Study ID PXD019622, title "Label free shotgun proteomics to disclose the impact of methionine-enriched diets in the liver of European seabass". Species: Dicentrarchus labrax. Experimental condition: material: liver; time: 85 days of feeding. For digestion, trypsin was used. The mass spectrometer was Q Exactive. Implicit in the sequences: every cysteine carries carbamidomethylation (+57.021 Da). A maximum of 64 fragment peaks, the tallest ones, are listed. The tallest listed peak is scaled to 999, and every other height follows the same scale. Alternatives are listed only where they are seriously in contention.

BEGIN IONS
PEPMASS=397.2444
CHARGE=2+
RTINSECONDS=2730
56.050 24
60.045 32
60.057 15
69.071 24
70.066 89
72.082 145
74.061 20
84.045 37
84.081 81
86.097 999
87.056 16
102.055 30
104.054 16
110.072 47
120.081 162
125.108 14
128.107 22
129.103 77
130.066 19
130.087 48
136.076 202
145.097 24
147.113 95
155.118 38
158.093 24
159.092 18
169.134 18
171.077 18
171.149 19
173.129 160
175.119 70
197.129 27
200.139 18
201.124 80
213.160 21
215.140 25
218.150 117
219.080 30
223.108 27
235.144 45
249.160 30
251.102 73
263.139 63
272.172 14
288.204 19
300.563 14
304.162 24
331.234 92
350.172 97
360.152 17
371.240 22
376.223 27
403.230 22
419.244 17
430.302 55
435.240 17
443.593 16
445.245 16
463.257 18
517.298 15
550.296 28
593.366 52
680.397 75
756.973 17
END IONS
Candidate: LSYVLAK (confident, 99%)
Modified residues: none
Formula: C38H64N8O10
Monoisotopic mass: 792.4745 Da
Mass error: -0.4 ppm
Explained intensity: 71%
Bond coverage: 6 of 6
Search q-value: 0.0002
Source protein: asparaginase (aspg, A0A8C4E4Y2)
Location: 399-405
Organism: Dicentrarchus labrax
Precursor neutral mass: 792.474 Da
Assigned peaks:
- 147.113: y1
- 218.150: y2
- 331.234: y3
- 430.302: y4
- 593.366: y5
- 680.397: y6
- 201.124: b2
- 463.257: b4
- 129.103: y1-H2O
- 130.087: y1-NH3
- 200.139: y2-H2O
- 445.245: b4-H2O
- 173.129: a2
- 213.160: int VL
- 223.108: int SY-CO
- 235.144: int YV-CO
- 251.102: int SY
- 263.139: int YV
- 350.172: int SYV
- 376.223: int YVL
- 60.045: immonium S
- 72.082: immonium V
- 84.081: immonium K-NH3
- 86.097: immonium L/I
- 136.076: immonium Y